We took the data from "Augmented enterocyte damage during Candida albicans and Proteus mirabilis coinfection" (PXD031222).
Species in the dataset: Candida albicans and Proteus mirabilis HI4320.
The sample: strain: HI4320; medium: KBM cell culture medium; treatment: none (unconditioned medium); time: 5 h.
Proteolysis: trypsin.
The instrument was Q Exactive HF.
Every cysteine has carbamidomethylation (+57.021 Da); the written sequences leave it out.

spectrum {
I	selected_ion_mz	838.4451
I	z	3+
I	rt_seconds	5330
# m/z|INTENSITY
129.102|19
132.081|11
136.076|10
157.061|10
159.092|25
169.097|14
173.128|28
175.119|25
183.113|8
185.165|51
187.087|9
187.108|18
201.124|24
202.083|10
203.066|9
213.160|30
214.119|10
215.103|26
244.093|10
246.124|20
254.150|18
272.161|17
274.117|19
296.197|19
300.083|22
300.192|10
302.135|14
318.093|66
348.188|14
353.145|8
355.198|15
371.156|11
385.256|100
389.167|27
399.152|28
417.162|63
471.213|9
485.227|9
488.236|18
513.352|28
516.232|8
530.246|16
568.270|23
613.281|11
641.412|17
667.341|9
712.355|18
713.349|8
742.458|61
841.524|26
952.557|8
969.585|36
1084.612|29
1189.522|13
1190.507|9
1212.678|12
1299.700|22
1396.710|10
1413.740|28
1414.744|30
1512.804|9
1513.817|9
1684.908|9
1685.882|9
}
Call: VN[Deamidated]SDVLTVATVNSQDQVTQKPLR, high
Error: +0.1 ppm; Backbone bonds with an ion: 17 of 22; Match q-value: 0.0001; Protein: DNA-binding protein Fis (fis, B4EX21)
Matched peaks:
mz,ion
175.119,y1
385.256,y3
513.352,y4
641.412,y5
742.458,y6
841.524,y7
969.585,y8
1084.612,y9
1212.678,y10
1299.700,y11
1413.740,y12
1512.804,y13
1684.908,y15
215.103,b2
302.135,b3
417.162,b4
516.232,b5
952.557,y8-NH3
1396.710,y12-NH3
399.152,b4-H2O
712.355,b7-H2O
187.108,a2
389.167,a4
488.236,a5
173.128,TV-CO internal
183.113,TV-H2O internal
185.165,VL-CO internal
201.124,TV internal
202.083,NS internal
203.066,N[Deamidated]S internal
213.160,VL internal
214.119,VN internal
244.093,QD internal
254.150,TVA-H2O internal
272.161,TVA internal
300.083,N[Deamidated]SD-H2O internal
318.093,N[Deamidated]SD internal
1414.744,y12 iso1
1513.817,y13 iso1